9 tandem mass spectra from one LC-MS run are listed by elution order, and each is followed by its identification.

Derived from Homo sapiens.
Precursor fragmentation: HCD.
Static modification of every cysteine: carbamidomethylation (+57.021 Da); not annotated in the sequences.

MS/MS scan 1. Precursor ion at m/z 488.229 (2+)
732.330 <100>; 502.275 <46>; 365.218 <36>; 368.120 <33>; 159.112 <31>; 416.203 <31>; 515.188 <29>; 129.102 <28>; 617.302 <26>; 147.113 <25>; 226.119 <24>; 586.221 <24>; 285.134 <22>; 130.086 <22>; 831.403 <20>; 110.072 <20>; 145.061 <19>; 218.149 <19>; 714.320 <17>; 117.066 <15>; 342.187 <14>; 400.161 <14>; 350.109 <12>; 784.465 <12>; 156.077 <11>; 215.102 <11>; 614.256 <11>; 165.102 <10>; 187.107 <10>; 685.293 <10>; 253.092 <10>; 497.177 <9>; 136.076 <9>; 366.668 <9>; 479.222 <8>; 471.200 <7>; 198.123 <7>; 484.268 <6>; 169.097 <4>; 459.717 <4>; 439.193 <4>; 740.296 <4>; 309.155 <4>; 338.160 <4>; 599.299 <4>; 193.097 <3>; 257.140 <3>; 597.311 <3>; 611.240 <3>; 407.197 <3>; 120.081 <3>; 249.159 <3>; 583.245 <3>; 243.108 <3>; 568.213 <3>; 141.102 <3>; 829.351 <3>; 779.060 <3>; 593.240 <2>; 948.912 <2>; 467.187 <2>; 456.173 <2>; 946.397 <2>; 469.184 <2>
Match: GSVDDHFAK (99%)
Assigned peaks:
ion	m/z
y1	147.113
y2	218.149
y3	365.218
y4	502.275
y5	617.302
y5++	309.155
y6	732.330
y6++	366.668
y7	831.403
y7++	416.203
y8++	459.717
b2	145.061
b6	611.240
b8	829.351
y1-H2O	129.102
y1-NH3	130.086
y4-H2O	484.268
y5-H2O	599.299
y6-H2O	714.320
y7-H2O++	407.197
b3-H2O	226.119
b5-H2O	456.173
b7-H2O	740.296
a2	117.066
a6	583.245
prec-H2O++	479.222
SV-CO internal	159.112
SV-H2O internal	169.097
SV internal	187.107
VD internal	215.102
DH internal	253.092
HF-CO internal	257.140
HF internal	285.134
DDH internal	368.120
DHF internal	400.161
VDDH internal	467.187
DHFA internal	471.200
DDHF internal	515.188
imm(H)	110.072
imm(F)	120.081

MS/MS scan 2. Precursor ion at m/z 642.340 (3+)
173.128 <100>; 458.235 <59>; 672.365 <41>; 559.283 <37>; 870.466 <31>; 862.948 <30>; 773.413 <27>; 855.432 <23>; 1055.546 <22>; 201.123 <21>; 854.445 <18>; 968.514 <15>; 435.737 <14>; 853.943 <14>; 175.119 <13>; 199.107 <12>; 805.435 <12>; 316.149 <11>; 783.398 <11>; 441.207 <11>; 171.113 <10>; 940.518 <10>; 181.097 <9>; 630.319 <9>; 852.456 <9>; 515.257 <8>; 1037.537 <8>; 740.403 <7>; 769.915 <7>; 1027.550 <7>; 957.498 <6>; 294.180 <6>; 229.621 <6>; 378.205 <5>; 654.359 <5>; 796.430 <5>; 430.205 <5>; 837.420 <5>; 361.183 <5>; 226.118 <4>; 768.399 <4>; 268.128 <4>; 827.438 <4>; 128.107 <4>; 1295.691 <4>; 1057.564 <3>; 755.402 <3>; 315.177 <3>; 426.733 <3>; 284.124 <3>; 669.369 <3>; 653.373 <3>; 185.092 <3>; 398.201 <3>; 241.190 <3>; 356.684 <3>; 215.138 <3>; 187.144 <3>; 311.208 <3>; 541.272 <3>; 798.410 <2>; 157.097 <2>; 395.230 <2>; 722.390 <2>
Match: SLDASRPAGLSPTLTPGER (99%)
Assigned peaks:
ion	m/z
y1	175.119
y3	361.183
y3++	181.097
y4	458.235
y4++	229.621
y5	559.283
y6	672.365
y7	773.413
y8	870.466
y8++	435.737
y9	957.498
y13	1295.691
y15++	769.915
y16++	805.435
y17++	862.948
b2	201.123
b3	316.149
b6	630.319
b8	798.410
b9	855.432
b10	968.514
b11	1055.546
y4-NH3	441.207
y5-H2O	541.272
y6-H2O	654.359
y7-H2O	755.402
y7-H2O++	378.205
y8-H2O	852.456
y8-H2O++	426.733
y16-H2O++	796.430
y17-H2O++	853.943
b9-H2O	837.420
b11-H2O	1037.537
a2	173.128
a9	827.438
a10	940.518
a11	1027.550
SP-CO internal	157.097
GL internal	171.113
SP internal	185.092
TL-CO internal	187.144
PT internal	199.107
TL internal	215.138
PAG internal	226.118
PGE internal	284.124
ASR internal	315.177
DASR internal	430.205
y17-H2O++ iso1	854.445

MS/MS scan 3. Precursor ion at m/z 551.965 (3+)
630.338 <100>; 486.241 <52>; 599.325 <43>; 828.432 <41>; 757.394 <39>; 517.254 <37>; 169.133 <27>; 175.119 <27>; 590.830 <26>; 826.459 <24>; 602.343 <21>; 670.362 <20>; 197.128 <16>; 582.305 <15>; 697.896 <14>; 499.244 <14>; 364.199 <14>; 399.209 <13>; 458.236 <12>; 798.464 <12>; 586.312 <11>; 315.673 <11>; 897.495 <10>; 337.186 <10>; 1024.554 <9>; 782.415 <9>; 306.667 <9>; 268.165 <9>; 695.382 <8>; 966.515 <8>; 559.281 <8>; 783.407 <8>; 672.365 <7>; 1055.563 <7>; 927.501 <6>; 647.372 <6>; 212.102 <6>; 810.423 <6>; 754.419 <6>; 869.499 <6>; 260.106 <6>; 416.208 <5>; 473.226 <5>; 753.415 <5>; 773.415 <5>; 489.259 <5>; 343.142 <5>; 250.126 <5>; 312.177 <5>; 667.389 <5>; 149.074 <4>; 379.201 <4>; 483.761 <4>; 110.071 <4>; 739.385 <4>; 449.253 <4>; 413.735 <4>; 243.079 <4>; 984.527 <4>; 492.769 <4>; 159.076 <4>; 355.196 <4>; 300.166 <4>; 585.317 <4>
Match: RMQTLPVASALSSHR (99%)
Assigned peaks:
ion	m/z
y1	175.119
y2	312.177
y3	399.209
y4	486.241
y5	599.325
y5++	300.166
y6	670.362
y7	757.394
y7++	379.201
y8	828.432
y9	927.501
y10	1024.554
b3	416.208
b4	517.254
b5	630.338
b5++	315.673
b6++	364.199
b7	826.459
b7++	413.735
b8	897.495
b8++	449.253
b9	984.527
b9++	492.769
b10	1055.563
y5-NH3	582.305
y7-H2O	739.385
y8-H2O	810.423
b4-H2O	499.244
b4-H2O++	250.126
b5-H2O++	306.667
b6-H2O++	355.196
b9-H2O	966.515
b9-H2O++	483.761
a4	489.259
a5	602.343
a7	798.464
a8	869.499
AS internal	159.076
PV-CO internal	169.133
PV internal	197.128
MQ internal	260.106
PVA internal	268.165
imm(H)	110.071

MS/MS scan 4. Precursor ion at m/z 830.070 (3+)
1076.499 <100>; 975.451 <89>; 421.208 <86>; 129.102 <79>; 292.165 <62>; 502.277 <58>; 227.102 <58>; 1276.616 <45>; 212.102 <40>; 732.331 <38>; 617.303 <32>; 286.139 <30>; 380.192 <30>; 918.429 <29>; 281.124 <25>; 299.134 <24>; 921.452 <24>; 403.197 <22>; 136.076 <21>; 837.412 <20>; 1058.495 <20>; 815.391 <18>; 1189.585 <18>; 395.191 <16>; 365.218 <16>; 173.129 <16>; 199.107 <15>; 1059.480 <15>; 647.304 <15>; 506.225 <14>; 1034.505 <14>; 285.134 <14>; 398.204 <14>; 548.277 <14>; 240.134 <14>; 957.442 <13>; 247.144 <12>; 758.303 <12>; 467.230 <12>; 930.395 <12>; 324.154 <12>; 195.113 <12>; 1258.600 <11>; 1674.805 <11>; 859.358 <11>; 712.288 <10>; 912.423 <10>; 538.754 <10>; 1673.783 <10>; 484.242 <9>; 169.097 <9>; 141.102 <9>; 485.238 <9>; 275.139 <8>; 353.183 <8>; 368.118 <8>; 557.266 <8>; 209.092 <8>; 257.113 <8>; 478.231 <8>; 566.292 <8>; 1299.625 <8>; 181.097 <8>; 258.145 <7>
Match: YKEPEPAPNSVSITGSVDDHFAK (99%)
Assigned peaks:
ion	m/z
y3	365.218
y4	502.277
y5	617.303
y6	732.331
y8	918.429
y9	975.451
y10	1076.499
y10++	538.754
y11	1189.585
y12	1276.616
y16++	837.412
y18++	921.452
y20++	1034.505
b2	292.165
b3	421.208
b5	647.304
b5++	324.154
b7	815.391
b10++	557.266
b12	1299.625
y1-H2O	129.102
y9-H2O	957.442
y10-H2O	1058.495
y10-NH3	1059.480
y12-H2O	1258.600
b2-NH3	275.139
b3-H2O	403.197
PA-CO internal	141.102
PA internal	169.097
EP-CO internal	199.107
EP-H2O internal	209.092
PN internal	212.102
EP internal	227.102
KE-H2O internal	240.134
KE internal	258.145
PNS-H2O internal	281.124
HF internal	285.134
PNS internal	299.134
DDH internal	368.118
PAPN internal	380.192
PEPA internal	395.191
PNSV internal	398.204
KEPE internal	484.242
PNSVS internal	485.238
PAPNSV internal	566.292
imm(Y)	136.076

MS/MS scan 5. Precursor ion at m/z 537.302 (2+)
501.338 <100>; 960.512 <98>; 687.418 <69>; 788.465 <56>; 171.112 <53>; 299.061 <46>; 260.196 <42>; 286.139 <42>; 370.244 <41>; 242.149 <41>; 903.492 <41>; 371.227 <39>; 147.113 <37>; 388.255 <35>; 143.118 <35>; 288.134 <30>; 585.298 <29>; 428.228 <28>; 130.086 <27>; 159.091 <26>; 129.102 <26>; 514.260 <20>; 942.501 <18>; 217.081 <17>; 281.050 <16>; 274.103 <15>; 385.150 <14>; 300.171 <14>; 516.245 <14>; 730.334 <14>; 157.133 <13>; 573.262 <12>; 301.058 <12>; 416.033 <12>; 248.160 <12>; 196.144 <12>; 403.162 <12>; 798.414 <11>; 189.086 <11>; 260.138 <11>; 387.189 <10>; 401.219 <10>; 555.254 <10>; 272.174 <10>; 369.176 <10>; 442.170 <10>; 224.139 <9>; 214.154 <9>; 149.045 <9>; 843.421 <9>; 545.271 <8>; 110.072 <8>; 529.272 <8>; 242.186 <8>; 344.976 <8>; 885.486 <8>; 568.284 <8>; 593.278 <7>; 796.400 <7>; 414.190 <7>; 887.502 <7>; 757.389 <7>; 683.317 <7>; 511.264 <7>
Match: LGDTWLQIK (99%)
Assigned peaks:
ion	m/z
y1	147.113
y2	260.196
y3	388.255
y4	501.338
y5	687.418
y6	788.465
y7	903.492
y8	960.512
b2	171.112
b3	286.139
b4	387.189
b5	573.262
y1-H2O	129.102
y1-NH3	130.086
y2-H2O	242.186
y3-H2O	370.244
y3-NH3	371.227
y7-H2O	885.486
y8-H2O	942.501
b4-H2O	369.176
b5-H2O	555.254
b7-H2O	796.400
a2	143.118
a5	545.271
DT-CO internal	189.086
LQ-CO internal	214.154
DT internal	217.081
LQ internal	242.149
TW-CO internal	260.138
WL-CO internal	272.174
GDT internal	274.103
TW internal	288.134
WL internal	300.171
DTW-H2O internal	385.150
TWL internal	401.219
DTW internal	403.162
WLQ internal	428.228
DTWL internal	516.245
TWLQ internal	529.272
imm(W)	159.091

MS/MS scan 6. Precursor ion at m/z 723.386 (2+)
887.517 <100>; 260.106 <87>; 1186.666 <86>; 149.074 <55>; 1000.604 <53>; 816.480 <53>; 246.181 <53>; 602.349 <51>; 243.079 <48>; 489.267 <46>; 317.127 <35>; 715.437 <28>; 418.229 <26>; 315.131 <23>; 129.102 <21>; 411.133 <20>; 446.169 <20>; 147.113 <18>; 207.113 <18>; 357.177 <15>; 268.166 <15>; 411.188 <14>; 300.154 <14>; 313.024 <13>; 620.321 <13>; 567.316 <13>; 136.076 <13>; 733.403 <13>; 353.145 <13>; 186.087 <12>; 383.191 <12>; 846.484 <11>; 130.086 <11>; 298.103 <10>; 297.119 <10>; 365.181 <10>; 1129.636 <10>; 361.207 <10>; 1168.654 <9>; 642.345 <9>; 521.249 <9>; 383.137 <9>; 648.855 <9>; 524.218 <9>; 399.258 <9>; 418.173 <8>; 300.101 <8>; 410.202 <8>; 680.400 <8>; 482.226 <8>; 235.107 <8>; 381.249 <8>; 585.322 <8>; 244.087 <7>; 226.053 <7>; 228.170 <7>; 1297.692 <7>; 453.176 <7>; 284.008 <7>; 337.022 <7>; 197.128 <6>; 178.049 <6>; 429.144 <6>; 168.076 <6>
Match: MQGEIATILAGDVK (99%)
Assigned peaks:
ion	m/z
y1	147.113
y2	246.181
y3	361.207
y4	418.229
y5	489.267
y6	602.349
y7	715.437
y8	816.480
y9	887.517
y10	1000.604
y11	1129.636
y12	1186.666
b2	260.106
b3	317.127
b4	446.169
y1-H2O	129.102
y1-NH3	130.086
y2-H2O	228.170
y6-NH3	585.322
y12-H2O	1168.654
y13-NH3	1297.692
y13-H2O++	648.855
b2-NH3	243.079
b3-NH3	300.101
b4-NH3	429.144
a4	418.173
QG internal	186.087
QGE-H2O internal	297.119
GEI internal	300.154
QGE internal	315.131
LAGD internal	357.177
IATI internal	399.258

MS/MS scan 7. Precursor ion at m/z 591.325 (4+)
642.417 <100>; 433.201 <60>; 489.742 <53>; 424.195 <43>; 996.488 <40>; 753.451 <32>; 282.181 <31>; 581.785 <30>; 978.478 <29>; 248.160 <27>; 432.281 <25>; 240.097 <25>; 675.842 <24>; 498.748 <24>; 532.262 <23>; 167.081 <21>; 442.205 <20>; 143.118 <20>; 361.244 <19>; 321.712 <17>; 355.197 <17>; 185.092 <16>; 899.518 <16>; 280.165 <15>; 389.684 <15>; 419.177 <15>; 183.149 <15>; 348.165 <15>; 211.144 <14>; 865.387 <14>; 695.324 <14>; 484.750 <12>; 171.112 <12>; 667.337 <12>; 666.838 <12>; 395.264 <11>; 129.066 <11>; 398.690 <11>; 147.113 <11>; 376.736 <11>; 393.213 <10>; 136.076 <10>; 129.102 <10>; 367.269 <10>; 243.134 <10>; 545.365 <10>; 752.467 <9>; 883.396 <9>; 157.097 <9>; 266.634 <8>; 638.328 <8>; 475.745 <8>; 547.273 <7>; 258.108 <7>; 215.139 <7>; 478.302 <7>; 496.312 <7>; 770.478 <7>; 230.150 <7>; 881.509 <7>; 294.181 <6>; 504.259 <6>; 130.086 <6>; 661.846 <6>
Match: HGSHLYTSLPSLGLEQPLALTK (99%)
Assigned peaks:
ion	m/z
y1	147.113
y2	248.160
y3	361.244
y4	432.281
y5	545.365
y6	642.417
y6++	321.712
y7	770.478
y8	899.518
b4	419.177
b5	532.262
b5++	266.634
b6	695.324
b6++	348.165
b7++	398.690
b8	883.396
b8++	442.205
b9	996.488
b9++	498.748
b10++	547.273
b13++	675.842
y1-H2O	129.102
y1-NH3	130.086
y2-H2O	230.150
y7-H2O	752.467
y7-NH3	753.451
y7-H2O++	376.736
y8-H2O	881.509
b7-H2O++	389.684
b8-H2O	865.387
b8-H2O++	433.201
b9-H2O	978.478
b9-H2O++	489.742
b11-H2O++	581.785
b12-H2O++	638.328
b13-H2O++	666.838
LG-CO internal	143.118
PS-CO internal	157.097
PS-H2O internal	167.081
LG internal	171.112
LP-CO internal	183.149
PS internal	185.092
LP internal	211.144
LT internal	215.139
EQ-H2O internal	240.097
LE internal	243.134
EQ internal	258.108
PLA internal	282.181
PSLG internal	355.197
PLAL internal	395.264
PLALT internal	496.312
imm(Y)	136.076
b13-H2O++ iso1	667.337

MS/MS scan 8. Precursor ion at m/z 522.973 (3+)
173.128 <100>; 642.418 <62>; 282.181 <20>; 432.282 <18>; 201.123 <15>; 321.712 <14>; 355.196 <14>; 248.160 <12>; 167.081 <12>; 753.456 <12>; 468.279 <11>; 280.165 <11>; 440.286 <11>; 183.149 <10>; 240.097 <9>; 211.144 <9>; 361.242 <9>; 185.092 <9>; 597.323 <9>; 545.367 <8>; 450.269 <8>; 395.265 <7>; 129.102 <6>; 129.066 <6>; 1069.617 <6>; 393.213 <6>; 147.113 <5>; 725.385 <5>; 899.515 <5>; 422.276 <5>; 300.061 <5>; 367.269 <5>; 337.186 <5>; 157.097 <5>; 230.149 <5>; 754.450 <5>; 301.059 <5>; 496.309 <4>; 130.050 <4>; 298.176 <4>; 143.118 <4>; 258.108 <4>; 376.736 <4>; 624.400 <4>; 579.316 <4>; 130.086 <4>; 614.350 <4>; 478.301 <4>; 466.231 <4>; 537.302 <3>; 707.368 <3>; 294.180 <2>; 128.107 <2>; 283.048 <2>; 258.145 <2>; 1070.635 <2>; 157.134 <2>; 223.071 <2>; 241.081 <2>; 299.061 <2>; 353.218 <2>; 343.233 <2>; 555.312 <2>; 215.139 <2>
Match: SLPSLGLEQPLALTK (99%)
Assigned peaks:
ion	m/z
y1	147.113
y2	248.160
y3	361.242
y4	432.282
y5	545.367
y6	642.418
y6++	321.712
y8	899.515
y10	1069.617
b2	201.123
b3	298.176
b6	555.312
y1-H2O	129.102
y1-NH3	130.086
y2-H2O	230.149
y3-H2O	343.233
y6-H2O	624.400
y7-NH3	753.456
y7-H2O++	376.736
b3-H2O	280.165
b6-H2O	537.302
a2	173.128
PS-CO internal	157.097
PS-H2O internal	167.081
LP-CO internal	183.149
PS internal	185.092
LP internal	211.144
LT internal	215.139
EQ-H2O internal	240.097
EQ internal	258.108
SLG internal	258.145
PLA internal	282.181
PSLG internal	355.196
PLAL internal	395.265
PSLGL internal	468.279
PLALT internal	496.309
PSLGLE internal	597.323

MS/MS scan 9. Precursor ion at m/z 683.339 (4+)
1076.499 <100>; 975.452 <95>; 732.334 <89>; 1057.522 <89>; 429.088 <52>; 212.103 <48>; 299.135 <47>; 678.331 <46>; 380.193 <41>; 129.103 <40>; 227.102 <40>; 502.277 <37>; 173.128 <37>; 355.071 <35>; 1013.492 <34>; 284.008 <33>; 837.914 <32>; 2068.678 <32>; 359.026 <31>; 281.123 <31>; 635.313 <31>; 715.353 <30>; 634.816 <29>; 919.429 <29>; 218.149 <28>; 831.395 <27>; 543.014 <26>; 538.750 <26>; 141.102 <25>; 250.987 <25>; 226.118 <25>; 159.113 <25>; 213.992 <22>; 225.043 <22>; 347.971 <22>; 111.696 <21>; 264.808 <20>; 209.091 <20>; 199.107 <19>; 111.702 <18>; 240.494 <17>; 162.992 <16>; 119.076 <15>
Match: KNYKEPEPAPNSVSITGSVDDHFAK (90%)
Assigned peaks:
ion	m/z
y2	218.149
y4	502.277
y6	732.334
y7	831.395
y9	975.452
y10	1076.499
y10++	538.750
b9	1057.522
b11++	634.816
b12++	678.331
y1-H2O	129.103
b2-NH3	226.118
PNS-H2O internal	281.123
PNS internal	299.135
PAPN internal	380.193
b11++ iso1	635.313